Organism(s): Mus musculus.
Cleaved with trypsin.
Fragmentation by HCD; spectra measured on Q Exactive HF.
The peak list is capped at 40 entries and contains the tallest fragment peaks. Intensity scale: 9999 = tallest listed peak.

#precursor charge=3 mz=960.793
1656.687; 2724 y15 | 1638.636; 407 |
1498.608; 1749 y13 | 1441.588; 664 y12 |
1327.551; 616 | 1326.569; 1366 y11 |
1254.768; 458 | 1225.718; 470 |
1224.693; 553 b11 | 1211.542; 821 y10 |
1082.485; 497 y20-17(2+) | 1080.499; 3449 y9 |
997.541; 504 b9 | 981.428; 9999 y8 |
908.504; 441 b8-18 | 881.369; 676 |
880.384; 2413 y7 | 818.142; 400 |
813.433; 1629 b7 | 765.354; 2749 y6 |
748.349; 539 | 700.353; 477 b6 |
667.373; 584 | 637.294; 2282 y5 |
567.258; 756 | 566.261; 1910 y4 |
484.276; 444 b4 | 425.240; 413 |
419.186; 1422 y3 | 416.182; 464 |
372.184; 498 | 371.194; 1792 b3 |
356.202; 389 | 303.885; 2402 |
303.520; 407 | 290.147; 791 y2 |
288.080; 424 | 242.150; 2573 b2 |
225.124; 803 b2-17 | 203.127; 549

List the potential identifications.
1. LQELESLIANLGTGDDMVTDQAFEDR, almost certain